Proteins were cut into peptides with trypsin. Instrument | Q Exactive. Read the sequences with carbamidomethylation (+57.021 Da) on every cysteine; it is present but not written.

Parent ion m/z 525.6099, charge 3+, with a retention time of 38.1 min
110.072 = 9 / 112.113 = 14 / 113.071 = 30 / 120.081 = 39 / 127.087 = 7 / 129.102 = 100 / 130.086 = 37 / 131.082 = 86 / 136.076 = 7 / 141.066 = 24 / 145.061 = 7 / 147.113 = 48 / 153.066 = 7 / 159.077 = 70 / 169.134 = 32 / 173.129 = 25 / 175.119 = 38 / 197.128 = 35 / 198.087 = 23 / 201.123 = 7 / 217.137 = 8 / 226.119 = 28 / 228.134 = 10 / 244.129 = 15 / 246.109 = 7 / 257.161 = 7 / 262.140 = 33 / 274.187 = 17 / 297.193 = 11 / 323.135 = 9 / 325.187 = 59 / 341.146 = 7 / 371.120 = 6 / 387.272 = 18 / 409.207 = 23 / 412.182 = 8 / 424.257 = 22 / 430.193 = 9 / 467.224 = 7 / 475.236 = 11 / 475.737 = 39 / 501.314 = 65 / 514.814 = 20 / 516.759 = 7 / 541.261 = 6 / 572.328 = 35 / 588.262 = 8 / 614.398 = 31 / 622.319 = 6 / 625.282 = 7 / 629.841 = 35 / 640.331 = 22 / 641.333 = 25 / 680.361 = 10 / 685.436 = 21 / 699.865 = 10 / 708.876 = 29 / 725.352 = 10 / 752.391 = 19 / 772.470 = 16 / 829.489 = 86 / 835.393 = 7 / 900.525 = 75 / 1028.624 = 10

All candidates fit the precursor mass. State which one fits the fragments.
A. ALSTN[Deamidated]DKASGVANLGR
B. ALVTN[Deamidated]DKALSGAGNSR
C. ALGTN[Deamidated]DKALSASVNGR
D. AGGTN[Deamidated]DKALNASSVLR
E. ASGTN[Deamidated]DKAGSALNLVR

Chosen: E (ASGTN[Deamidated]DKAGSALNLVR). b and y ions that find a matching peak: 2 for A, 2 for B, 2 for C, 3 for D and 17 for E.

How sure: 99%
Assignments:
131.08  a2
141.07  b2-18
145.06  SG internal
159.08  b2
175.12  y1
198.09  b3-18
228.13  LN internal
244.13  DK internal
246.11  SGT internal
257.16  y2-17
274.19  y2
387.27  y3
430.19  N[Deamidated]DKA internal
501.31  y4
514.81  y10^2
572.33  y11^2
614.40  y5
629.84  y12^2
680.36  y13^2
685.44  y6
699.87  y14-18^2
708.88  y14^2
752.39  y15^2
772.47  y7
829.49  y8
900.53  y9
1028.62  y10